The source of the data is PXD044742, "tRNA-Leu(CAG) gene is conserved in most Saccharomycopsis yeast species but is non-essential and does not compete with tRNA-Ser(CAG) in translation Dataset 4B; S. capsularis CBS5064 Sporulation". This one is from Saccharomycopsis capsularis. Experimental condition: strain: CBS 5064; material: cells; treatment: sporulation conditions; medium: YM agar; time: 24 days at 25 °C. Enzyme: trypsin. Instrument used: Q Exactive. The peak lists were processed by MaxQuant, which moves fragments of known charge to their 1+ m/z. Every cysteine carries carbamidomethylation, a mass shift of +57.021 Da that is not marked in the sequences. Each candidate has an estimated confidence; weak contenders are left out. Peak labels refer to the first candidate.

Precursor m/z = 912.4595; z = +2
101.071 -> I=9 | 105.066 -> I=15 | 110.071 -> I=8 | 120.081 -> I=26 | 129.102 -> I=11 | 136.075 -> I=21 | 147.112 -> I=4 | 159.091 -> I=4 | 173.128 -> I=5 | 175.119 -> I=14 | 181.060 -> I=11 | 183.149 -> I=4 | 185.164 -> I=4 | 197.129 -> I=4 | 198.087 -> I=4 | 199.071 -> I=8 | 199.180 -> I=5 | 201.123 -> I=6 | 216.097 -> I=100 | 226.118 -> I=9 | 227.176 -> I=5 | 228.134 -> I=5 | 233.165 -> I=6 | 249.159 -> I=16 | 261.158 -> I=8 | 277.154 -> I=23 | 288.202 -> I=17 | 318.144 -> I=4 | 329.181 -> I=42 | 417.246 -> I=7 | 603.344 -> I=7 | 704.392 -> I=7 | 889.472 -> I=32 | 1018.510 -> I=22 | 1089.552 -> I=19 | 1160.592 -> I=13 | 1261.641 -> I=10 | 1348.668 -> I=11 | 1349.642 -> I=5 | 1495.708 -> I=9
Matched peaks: 603.344 y6+, 704.392 y7+, 889.472 y9+, 1160.592 y12+, 1261.641 y13+, 1348.668 y14+, 329.181 b3+, 101.071 Imm-Q, 120.081 Imm-F
Peptide call: TQVFSTGVDGQTAVDISV 75%